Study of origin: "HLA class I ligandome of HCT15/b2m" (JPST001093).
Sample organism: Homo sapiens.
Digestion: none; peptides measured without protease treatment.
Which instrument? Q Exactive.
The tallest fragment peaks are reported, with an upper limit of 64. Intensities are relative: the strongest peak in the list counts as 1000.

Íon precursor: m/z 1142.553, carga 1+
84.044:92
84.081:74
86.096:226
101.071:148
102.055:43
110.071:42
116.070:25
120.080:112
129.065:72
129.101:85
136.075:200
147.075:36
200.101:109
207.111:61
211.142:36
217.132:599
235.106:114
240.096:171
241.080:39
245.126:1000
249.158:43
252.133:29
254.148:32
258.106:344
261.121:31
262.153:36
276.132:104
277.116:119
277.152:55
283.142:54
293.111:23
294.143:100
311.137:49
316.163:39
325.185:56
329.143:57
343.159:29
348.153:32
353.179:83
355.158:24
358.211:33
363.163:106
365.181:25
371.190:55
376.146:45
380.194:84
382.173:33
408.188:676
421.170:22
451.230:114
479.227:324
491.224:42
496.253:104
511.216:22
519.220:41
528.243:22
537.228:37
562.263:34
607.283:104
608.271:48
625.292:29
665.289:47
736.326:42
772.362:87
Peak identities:
ion	m/z
y2	294.143
y3	365.181
y4	528.243
y6	772.362
b2	258.106
b3	371.190
y2-H2O	276.132
y4-NH3	511.216
a1	102.055
Imm-E-H2O	84.044
Imm-L/I	86.096
Imm-Q	101.071
Imm-F	120.080
Imm-Y	136.075
Peptide candidates:
#1 EQIPFYAQF	probable
#2 EQIFPYAQF	outside chance
PTMs: none; Formula: C56H75N11O15; Bond coverage: 5 of 8; Precursor neutral mass: 1141.546 Da; Stretches of unproven order: E1-Q2, P4-F5, Q8-F9